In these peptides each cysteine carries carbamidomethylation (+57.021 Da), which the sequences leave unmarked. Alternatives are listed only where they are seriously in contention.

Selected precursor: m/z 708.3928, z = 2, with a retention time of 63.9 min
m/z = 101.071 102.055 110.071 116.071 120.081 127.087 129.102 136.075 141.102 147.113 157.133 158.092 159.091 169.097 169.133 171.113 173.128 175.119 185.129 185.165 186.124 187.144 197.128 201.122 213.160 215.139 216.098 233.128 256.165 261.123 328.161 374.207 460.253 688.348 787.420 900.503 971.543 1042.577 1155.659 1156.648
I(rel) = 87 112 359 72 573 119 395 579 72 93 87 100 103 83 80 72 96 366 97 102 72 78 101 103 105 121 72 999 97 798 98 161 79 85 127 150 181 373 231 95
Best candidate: PYIAALVNNVWR (confident, 99%)
Matched intensity: 62%; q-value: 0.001; Neutral mass: 1414.771 Da; Cleavage: one end was not made by the enzyme
Peak annotations:
175.119 y1
688.348 y5
787.420 y6
900.503 y7
971.543 y8
1042.577 y9
1155.659 y10
261.123 b2
374.207 b3
158.092 y1-NH3
233.128 a2
157.133 internal IA-CO
185.129 internal IA
185.165 internal LV-CO
213.160 internal LV
256.165 internal IAA
328.161 internal VNN
136.075 Y immonium
159.091 W immonium

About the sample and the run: Digestion: trypsin. The data were collected using HCD fragmentation.